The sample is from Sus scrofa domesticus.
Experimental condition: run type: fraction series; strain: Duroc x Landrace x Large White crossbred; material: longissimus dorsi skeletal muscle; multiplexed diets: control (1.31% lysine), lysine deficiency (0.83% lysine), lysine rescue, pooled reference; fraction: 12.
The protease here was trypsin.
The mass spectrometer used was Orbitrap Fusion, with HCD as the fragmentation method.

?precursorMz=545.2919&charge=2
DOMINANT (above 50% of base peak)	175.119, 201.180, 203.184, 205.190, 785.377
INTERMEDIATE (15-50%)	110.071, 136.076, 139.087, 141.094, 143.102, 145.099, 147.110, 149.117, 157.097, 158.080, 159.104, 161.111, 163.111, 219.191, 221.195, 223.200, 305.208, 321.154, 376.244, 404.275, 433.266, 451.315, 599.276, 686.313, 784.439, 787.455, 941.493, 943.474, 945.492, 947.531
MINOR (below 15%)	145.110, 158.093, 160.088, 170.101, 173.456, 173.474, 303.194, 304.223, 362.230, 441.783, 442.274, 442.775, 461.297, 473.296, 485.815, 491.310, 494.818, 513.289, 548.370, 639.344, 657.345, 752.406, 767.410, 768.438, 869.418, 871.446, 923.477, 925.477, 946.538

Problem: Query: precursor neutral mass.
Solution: M = (m/z − 1.00728) × 2 = 1088.569 Da.

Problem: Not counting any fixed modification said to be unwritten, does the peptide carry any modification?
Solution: Yes. Mods: an iTRAQ 8-plex tag on the N-terminus.

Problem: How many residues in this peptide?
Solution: The peptide has 7 residues.

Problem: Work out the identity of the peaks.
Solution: imm(Y) (136.076), y1-NH3 (158.093), y1 (175.119), y2-NH3 (321.154), b1 (404.275), b2-H2O (473.296), b2 (491.310), y5 (599.276), y6 (686.313), b5 (752.406)

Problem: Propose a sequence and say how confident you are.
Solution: {"[iTRAQ8plex]-VSSSSYR": 0.95}